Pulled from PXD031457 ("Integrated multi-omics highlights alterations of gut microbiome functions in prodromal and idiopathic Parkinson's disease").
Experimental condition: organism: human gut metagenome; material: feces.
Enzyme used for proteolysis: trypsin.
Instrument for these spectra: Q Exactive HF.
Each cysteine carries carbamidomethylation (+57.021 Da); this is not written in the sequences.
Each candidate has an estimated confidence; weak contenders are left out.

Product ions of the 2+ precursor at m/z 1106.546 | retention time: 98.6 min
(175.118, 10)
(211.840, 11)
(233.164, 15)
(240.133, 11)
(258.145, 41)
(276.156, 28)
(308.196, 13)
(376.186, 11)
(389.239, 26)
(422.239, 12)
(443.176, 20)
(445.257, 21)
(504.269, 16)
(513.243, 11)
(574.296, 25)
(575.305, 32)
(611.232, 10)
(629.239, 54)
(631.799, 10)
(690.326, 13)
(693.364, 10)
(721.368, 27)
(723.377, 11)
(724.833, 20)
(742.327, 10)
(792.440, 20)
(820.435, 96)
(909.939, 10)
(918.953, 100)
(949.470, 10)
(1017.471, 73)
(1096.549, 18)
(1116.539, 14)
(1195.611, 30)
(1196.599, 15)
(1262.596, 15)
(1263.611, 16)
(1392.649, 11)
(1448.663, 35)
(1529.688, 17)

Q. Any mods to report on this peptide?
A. Modifications to report: none.

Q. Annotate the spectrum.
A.
276.16,y2+
389.24,y3+
504.27,y4+
575.31,y5+
690.33,y6+
1017.47,y9+
1116.54,y10+
1263.61,y11+
1392.65,y12+
1529.69,y13+
918.95,y16++
376.19,b3+
820.44,b7+
949.47,b8+
1096.55,b9+
1195.61,b10+
258.15,y2-H2O+
909.94,y16-H2O++
233.16,a2+
792.44,a7+
308.20,internal PPL
443.18,internal PTED
445.26,internal PPLH
513.24,internal HEFV
574.30,internal PPLHE
629.24,internal PTEDAD
721.37,internal PPLHEF
723.38,internal PLHEFV

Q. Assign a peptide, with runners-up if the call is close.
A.
1. FLDPPLHEFVPTEDADIEK: 99%

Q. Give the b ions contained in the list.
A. b3, b7, b8, b9 and b10.

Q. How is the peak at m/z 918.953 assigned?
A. The peak at m/z 918.953 is assigned to y16++, which represents the last 16 residues (PPLHEFVPTEDADIEK), charge 2+.

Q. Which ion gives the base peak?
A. m/z 918.953 = y16++; the last 16 residues (PPLHEFVPTEDADIEK), charge 2+.

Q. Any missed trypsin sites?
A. None present.